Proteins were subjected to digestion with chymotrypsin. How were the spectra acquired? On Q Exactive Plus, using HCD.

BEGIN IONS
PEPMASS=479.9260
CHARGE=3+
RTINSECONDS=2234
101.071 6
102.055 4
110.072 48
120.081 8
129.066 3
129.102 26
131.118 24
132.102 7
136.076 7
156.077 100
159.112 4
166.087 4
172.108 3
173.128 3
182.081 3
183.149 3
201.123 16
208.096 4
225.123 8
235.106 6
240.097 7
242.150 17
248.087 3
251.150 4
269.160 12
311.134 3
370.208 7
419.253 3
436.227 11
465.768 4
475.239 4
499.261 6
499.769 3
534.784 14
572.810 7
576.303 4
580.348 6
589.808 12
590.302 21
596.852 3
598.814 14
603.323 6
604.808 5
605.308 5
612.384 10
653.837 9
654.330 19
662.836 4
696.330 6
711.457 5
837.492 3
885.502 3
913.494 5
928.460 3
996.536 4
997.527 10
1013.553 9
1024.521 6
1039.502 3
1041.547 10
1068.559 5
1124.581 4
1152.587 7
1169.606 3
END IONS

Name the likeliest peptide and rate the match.
- IQQAC[Carbamidomethyl]TRPITLH - 0.99

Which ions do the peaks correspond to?
imm Q = 101.07, imm H = 110.07, y1 = 156.08, b2-17 = 225.12, b2 = 242.15, y2-18 = 251.15, y2 = 269.16, b3 = 370.21, y7^2 = 419.25, y8^2 = 499.26, b9^2 = 534.78, b10-18^2 = 576.30, y5 = 580.35, y10-18^2 = 589.81, y10-17^2 = 590.30, y10^2 = 598.81, y11-18^2 = 653.84, y11-17^2 = 654.33, y11^2 = 662.84, y7 = 837.49, y8 = 997.53, b9 = 1068.56, b10-17 = 1152.59, b10 = 1169.61